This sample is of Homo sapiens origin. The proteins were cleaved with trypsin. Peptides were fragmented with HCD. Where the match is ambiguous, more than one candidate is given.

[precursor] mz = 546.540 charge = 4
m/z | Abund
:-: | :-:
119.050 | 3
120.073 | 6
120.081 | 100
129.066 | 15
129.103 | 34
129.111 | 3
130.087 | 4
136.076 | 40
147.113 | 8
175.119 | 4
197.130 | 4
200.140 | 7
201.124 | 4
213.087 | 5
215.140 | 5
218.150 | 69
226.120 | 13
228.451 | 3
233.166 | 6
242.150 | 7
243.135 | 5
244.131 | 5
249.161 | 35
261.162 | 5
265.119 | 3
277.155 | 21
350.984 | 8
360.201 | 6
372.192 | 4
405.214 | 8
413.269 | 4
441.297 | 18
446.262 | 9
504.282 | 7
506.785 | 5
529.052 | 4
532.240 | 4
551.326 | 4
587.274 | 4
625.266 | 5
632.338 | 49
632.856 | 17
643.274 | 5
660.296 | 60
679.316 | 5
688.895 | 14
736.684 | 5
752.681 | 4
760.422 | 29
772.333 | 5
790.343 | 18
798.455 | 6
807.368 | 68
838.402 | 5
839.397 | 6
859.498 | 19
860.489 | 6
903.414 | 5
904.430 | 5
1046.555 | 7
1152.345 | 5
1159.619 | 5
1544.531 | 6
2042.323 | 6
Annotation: 147.11 y1 +K, 218.15 y2 +A, 446.26 y4 +VE, 760.42 y7 +KGE, 859.50 y8 +V, 688.90 y12(2+), 129.07 b2 +GA, 372.19 b4 +DK, 660.30 b7 +SSN, 807.37 b8 +F, 129.10 y1-18, 130.09 y1-17, 200.14 y2-18, 201.12 y2-17, 265.12 b6-17(2+), 643.27 b7-17, 790.34 b8-17, 233.17 internal-FL-28, 242.15 internal-LQ, 244.13 internal-DK, 249.16 internal-LY-28, 261.16 internal-FL, 277.16 internal-LY, 405.21 internal-YLQ, 504.28 internal-YLQV, 120.08 imm F, 136.08 imm Y
Match: GADKSSNFLYLQVKGEVEAK
Probability correct: 99%
Mods: none | Elemental formula: C97H155N25O32 | Observed mass: 2182.131 Da